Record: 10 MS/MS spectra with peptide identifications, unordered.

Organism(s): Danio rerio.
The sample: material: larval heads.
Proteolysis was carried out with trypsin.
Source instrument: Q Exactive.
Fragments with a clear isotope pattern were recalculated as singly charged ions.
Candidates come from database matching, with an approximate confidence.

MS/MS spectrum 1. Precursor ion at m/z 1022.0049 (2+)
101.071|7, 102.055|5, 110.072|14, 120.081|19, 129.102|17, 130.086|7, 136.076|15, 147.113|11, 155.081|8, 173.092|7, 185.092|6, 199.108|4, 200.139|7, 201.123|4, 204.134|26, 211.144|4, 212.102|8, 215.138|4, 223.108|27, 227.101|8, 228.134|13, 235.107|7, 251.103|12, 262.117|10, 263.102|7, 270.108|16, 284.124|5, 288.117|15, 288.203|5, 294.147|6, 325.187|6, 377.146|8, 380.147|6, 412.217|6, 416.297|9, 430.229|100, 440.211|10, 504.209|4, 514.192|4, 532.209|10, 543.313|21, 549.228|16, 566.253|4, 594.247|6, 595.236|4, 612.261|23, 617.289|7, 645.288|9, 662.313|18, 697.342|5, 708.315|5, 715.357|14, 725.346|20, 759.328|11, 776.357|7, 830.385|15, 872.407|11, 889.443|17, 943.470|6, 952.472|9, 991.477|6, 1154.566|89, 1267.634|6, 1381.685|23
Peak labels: 147.113 (y1 +K), 204.134 (y2 +G), 430.229 (y4 +PE), 543.313 (y5 +I), 715.357 (y7 +GD), 830.385 (y8 +D), 943.470 (y9 +I), 1154.566 (y11 +PN), 1381.685 (y13 +NL), 173.092 (b2 +AT), 288.117 (b3 +D), 549.228 (b5 +FN), 662.313 (b6 +I), 776.357 (b7 +N), 889.443 (b8 +L), 129.102 (y1-H2O), 130.086 (y1-NH3), 412.217 (y4-H2O), 697.342 (y7-H2O), 155.081 (b2-H2O), 270.108 (b3-H2O), 532.209 (b5-NH3), 645.288 (b6-NH3), 759.328 (b7-NH3), 872.407 (b8-NH3), 199.108 (internal-PE-CO), 200.139 (internal-NI-CO), 211.144 (internal-LP), 212.102 (internal-PN), 227.101 (internal-PE), 228.134 (internal-NI), 235.107 (internal-DF-CO), 262.117 (internal-FN), 263.102 (internal-DF), 284.124 (internal-PEG), 325.187 (internal-NLP), 377.146 (internal-DFN), 440.211 (internal-PNID), 612.261 (internal-PNIDGD), 102.055 (imm(E)), 120.081 (imm(F))
Peptide call: ATDFNINLPNIDGDIPEGK
Conf.: secure
Modifications: none
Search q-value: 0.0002

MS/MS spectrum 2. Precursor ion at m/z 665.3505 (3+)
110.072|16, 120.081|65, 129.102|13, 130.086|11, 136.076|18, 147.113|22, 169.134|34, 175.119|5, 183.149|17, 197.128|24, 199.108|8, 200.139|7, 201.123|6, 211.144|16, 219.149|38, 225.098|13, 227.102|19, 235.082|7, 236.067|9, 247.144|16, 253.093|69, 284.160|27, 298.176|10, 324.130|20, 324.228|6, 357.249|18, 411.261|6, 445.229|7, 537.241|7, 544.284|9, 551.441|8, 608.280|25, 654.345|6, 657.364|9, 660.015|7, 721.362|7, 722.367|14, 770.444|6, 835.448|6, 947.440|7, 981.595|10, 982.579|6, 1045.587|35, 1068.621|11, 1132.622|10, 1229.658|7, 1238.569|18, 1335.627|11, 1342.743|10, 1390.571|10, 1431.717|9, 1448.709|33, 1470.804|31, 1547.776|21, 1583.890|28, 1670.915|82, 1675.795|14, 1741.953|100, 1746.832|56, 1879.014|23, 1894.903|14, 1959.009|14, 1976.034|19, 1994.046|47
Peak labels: 175.119 (y1 +R), 1229.658 (y11), 1342.743 (y12 +I), 1470.804 (y13 +Q), 1583.890 (y14 +I), 1670.915 (y15 +S), 1741.953 (y16 +A), 1879.014 (y17 +H), 253.093 (b2 +DH), 324.130 (b3 +A), 235.082 (b2-H2O), 225.098 (a2), 1994.046 (prec), 110.072 (imm(H))
Peptide call: DHASIQINIAEVDRVTGR
Conf.: probable
Modifications: none
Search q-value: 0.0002

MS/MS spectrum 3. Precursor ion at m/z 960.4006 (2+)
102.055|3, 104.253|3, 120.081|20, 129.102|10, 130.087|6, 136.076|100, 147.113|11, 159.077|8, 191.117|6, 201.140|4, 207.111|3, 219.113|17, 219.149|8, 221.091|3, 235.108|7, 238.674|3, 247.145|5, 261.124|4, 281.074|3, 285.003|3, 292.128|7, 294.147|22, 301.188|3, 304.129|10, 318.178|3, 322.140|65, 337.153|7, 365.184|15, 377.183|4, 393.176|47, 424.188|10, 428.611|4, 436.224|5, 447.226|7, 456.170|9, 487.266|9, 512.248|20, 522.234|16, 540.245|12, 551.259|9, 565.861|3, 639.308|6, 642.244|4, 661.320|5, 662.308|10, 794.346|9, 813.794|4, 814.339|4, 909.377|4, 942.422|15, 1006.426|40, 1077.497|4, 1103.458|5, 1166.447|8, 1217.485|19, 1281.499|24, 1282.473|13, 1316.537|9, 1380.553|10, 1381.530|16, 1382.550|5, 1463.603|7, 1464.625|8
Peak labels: 147.113 (y1 +K), 294.147 (y2 +M[+15.9949]), 365.184 (y3 +A), 551.259 (y4 +W), 794.346 (y6 +DQ), 909.377 (y7 +D), 1006.426 (y8 +P), 1166.447 (y9 +C[+57.0215]), 1281.499 (y10 +D), 1380.553 (y11 +V), 159.077 (b2 +TG), 322.140 (b3 +Y), 393.176 (b4 +A), 540.245 (b5 +F), 639.308 (b6 +V), 129.102 (y1-H2O), 130.087 (y1-NH3), 301.188 (y3-CH4SO), 487.266 (y4-CH4SO), 1217.485 (y10-CH4SO), 304.129 (b3-H2O), 522.234 (b5-H2O), 512.248 (a5), 191.117 (internal-AF-CO), 207.111 (internal-YA-CO), 219.113 (internal-AF), 219.149 (internal-FV-CO), 221.091 (internal-GY), 235.108 (internal-YA), 247.145 (internal-FV), 292.128 (internal-GYA), 318.178 (internal-AFV), 456.170 (internal-PDDQ), 120.081 (imm(F)), 136.076 (imm(Y))
Peptide call: TGYAFVDC[+57.0215]PDDQWAM[+15.9949]K
Conf.: secure
Modifications: carbamidomethylation on C8 and oxidation on M15
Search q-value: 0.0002

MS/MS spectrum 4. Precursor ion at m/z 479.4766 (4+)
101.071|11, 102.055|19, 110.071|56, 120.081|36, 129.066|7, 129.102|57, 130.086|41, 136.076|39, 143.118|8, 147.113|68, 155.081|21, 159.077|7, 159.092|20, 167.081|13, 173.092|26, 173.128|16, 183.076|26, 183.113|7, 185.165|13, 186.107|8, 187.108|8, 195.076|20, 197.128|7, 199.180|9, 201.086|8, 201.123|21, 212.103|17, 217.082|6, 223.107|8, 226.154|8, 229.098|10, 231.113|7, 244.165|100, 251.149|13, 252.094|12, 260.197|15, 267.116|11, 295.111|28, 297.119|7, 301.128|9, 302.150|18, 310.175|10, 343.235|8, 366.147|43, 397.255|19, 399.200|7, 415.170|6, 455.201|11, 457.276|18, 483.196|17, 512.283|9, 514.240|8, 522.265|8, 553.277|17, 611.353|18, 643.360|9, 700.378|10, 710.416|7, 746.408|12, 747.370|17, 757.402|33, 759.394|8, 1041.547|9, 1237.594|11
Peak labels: 147.113 (y1 +K), 260.197 (y2 +L), 397.255 (y3 +H), 512.283 (y4 +D), 611.353 (y5 +V), 710.416 (y6 +V), 1237.594 (y10), 295.111 (b2 +M[+15.9949]F), 366.147 (b3 +A), 129.102 (y1-H2O), 130.086 (y1-NH3), 553.277 (y9-NH3++), 231.113 (b2-CH4SO), 302.150 (b3-CH4SO), 399.200 (b4-CH4SO), 267.116 (a2), 101.071 (imm(Q)), 110.071 (imm(H)), 120.081 (imm(F))
Peptide call: M[+15.9949]FAPNTDQM[+15.9949]HVVDHLK
Conf.: secure
Modifications: oxidation on M1 and oxidation on M9
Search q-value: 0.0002

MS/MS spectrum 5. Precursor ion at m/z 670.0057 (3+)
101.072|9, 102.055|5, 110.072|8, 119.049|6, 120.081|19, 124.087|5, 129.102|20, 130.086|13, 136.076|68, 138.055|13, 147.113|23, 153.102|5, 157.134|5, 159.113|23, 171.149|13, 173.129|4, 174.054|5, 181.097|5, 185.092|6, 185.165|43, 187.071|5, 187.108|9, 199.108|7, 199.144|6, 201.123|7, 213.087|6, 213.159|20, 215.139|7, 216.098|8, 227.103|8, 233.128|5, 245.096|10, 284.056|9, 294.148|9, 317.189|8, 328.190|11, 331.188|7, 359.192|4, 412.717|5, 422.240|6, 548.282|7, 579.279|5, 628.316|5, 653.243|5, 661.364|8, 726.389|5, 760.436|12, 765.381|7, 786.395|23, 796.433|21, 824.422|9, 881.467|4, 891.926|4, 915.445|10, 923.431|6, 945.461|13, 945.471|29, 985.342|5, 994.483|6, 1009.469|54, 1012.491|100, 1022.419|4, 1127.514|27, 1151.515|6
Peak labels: 147.113 (y1 +K), 294.148 (y2 +M[+15.9949]), 579.279 (y5 +DAV), 765.381 (y7 +SV), 1009.469 (y9 +PM[+15.9949]), 199.144 (b2 +VV), 129.102 (y1-H2O), 130.086 (y1-NH3), 945.471 (y9-CH4SO), 171.149 (a2), 101.072 (imm(Q))
Peptide call: VVSQNSSLLAPM[+15.9949]SVDAVM[+15.9949]K
Conf.: probable
Modifications: oxidation on M12 and oxidation on M18
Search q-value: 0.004

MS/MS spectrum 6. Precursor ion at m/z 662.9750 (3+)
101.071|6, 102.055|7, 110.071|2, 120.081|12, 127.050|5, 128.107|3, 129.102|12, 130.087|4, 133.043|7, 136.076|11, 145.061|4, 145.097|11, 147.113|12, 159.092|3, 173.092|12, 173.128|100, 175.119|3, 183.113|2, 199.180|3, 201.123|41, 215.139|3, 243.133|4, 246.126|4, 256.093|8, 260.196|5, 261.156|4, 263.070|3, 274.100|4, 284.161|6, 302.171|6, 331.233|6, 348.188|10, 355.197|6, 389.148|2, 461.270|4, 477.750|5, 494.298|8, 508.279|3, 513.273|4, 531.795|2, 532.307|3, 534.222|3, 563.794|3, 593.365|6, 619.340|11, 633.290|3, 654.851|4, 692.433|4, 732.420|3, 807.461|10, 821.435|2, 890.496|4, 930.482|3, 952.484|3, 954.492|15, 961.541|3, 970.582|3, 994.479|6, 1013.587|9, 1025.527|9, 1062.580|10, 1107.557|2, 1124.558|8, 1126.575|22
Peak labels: 147.113 (y1 +K), 261.156 (y2 +N), 348.188 (y3 +S), 461.270 (y4 +I), 532.307 (y5 +A), 619.340 (y6 +S), 732.420 (y7 +L), 994.479 (y9 +DM[+15.9949]), 1107.557 (y10 +I), 145.061 (b2 +GS), 274.100 (b3 +E), 129.102 (y1-H2O), 130.087 (y1-NH3), 930.482 (y9-CH4SO), 127.050 (b2-H2O), 256.093 (b3-H2O), 102.055 (imm(E)), 120.081 (imm(F)), 133.043 (imm(C(cam)))
Peptide call: GSELEGFC[+57.0215]IDM[+15.9949]LSAISNK
Conf.: secure
Modifications: carbamidomethylation on C8 and oxidation on M11
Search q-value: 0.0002

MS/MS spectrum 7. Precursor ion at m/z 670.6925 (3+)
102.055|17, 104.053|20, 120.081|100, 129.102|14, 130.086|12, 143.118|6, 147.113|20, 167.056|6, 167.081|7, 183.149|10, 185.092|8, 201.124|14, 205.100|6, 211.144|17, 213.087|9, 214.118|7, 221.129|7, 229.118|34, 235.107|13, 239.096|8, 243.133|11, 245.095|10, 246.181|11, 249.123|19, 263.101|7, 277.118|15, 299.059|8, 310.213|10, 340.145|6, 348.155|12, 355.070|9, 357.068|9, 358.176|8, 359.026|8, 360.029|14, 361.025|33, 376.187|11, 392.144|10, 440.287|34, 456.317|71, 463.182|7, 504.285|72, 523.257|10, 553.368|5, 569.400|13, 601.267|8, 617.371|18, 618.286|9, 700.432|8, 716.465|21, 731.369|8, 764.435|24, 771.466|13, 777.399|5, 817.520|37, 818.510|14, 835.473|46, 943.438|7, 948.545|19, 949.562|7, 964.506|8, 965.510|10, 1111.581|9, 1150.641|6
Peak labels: 147.113 (y1 +K), 246.181 (y2 +V), 456.317 (y4 +PL), 569.400 (y5 +L), 716.465 (y6 +F), 817.520 (y7 +T), 948.545 (y8 +M), 1150.641 (y10 +TT), 214.118 (b2 +VN), 618.286 (b6), 731.369 (b7 +I), 129.102 (y1-H2O), 130.086 (y1-NH3), 601.267 (b6-NH3), 943.438 (b9-H2O), 310.213 (internal-PLV), 463.182 (internal-ETTM), 102.055 (imm(E)), 104.053 (imm(M)), 120.081 (imm(F))
Peptide call: VNM[+15.9949]TGVIETTMTFLPLVK
Conf.: secure
Modifications: oxidation on M3
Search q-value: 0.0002

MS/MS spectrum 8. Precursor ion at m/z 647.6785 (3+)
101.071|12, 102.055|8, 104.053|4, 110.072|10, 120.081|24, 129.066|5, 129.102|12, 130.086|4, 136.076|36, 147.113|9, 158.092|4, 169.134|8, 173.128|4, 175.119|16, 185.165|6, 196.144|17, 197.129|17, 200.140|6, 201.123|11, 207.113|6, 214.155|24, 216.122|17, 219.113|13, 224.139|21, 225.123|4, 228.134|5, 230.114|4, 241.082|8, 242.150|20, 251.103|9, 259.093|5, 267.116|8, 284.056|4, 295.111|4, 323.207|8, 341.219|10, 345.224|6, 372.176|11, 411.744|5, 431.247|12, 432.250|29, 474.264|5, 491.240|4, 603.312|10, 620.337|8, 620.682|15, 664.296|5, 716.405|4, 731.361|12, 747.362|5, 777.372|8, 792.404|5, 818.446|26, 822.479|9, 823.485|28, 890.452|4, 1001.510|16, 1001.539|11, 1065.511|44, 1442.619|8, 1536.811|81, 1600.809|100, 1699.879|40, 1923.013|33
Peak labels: 175.119 (y1 +R), 345.224 (y3 +VA), 474.264 (y4 +E), 603.312 (y5 +E), 731.361 (y6 +Q), 1600.809 (y13), 1699.879 (y14 +V), 242.150 (b2 +QL), 341.219 (b3 +V), 822.479 (b7), 411.744 (b7++), 158.092 (y1-NH3), 1536.811 (y13-CH4SO), 792.404 (y13-NH3++), 224.139 (b2-H2O), 225.123 (b2-NH3), 323.207 (b3-H2O), 101.071 (a1), 214.155 (a2), 102.055 (imm(E)), 104.053 (imm(M))
Peptide call: QLVPLRDQM[+15.9949]LQEEVAR
Conf.: secure
Modifications: oxidation on M9
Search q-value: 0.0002

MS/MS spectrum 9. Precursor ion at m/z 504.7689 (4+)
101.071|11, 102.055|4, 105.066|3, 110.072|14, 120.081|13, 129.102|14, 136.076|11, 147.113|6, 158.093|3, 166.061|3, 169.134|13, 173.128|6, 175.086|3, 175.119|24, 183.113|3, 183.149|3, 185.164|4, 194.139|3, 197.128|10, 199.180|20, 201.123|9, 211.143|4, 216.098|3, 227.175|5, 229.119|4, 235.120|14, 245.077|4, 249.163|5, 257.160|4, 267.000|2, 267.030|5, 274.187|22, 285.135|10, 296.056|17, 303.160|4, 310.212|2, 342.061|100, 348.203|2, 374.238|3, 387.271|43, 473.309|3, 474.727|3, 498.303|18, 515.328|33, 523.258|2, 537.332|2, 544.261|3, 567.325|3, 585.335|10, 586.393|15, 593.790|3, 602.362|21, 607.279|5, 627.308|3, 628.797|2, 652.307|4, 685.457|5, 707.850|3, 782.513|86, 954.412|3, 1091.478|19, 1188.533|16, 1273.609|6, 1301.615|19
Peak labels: 175.119 (y1 +R), 274.187 (y2 +V), 387.271 (y3 +L), 194.139 (y3++), 515.328 (y4 +Q), 602.362 (y5 +S), 211.143 (b2 +IP), 348.203 (b3 +H), 544.261 (b9++), 593.790 (b10++ +V), 1301.615 (b11 +D), 707.850 (b12++ +L), 158.093 (y1-NH3), 257.160 (y2-NH3), 498.303 (y4-NH3), 585.335 (y5-NH3), 183.149 (a2), 101.071 (imm(Q)), 102.055 (imm(E)), 110.072 (imm(H)), 120.081 (imm(F)), 136.076 (imm(Y))
Peptide call: IPHFGYKDEVDLSQLVR
Conf.: secure
Modifications: none
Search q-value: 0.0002

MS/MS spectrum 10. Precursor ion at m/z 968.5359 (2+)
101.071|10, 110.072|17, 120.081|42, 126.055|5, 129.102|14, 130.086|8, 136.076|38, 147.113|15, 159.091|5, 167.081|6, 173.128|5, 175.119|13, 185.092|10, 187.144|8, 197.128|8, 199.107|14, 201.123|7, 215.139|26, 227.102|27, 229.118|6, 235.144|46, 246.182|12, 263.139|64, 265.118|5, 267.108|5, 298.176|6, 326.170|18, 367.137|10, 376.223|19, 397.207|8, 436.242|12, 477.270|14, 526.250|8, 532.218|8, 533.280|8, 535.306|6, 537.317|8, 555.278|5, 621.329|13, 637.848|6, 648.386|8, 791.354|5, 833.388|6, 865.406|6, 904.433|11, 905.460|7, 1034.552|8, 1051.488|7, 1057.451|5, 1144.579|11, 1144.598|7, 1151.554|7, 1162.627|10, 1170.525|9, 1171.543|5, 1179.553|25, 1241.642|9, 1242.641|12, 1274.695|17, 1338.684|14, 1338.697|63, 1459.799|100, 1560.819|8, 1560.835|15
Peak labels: 147.113 (y1 +K), 436.242 (y4 +TST), 535.306 (y5 +V), 648.386 (y6 +I), 1162.627 (y11), 1459.799 (y14 +PSI), 1560.835 (y15 +T), 263.139 (b2 +YV), 376.223 (b3 +I), 477.270 (b4 +T), 129.102 (y1-H2O), 130.086 (y1-NH3), 235.144 (a2), 298.176 (internal-PSI), 555.278 (internal-PSIQE), 101.071 (imm(Q)), 136.076 (imm(Y))
Peptide call: YVITPSIQEASVIVTSTK
Conf.: probable
Modifications: none
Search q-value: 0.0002